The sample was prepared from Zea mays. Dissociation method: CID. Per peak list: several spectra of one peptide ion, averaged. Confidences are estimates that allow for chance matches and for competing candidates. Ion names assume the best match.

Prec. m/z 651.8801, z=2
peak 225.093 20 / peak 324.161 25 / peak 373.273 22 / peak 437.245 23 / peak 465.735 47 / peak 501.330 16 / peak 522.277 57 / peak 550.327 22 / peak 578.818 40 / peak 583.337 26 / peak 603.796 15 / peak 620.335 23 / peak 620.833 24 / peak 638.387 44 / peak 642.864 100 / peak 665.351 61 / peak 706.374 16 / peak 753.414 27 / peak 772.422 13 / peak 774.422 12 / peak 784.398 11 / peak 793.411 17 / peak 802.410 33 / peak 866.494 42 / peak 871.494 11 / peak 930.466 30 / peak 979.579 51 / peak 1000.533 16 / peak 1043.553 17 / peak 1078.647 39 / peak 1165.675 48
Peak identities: y3 +LLK = 373.273 | y4 +Q = 501.330 | y5 +H = 638.387 | y6 +D = 753.414 | y7 +L = 866.494 | y8 +I = 979.579 | y9 +V = 1078.647 | y10 +S = 1165.675 | y10 2+ = 583.337 | b2 +HS = 225.093 | b3 +V = 324.161 | b4 +I = 437.245 | b5 +L = 550.327 | b6 +D = 665.351 | b7 +H = 802.410 | b8 +Q = 930.466 | b8 2+ = 465.735 | b9 +L = 1043.553 | b9 2+ = 522.277 | b10 2+ +L = 578.818 | b7-H2O = 784.398 | a7 = 774.422 | parent-H2O 2+ = 642.864
Matches:
- HSVILDHQLLK, 99%
Modifications: none | Bond coverage: 10 of 10 | Residues the ladder does not order: none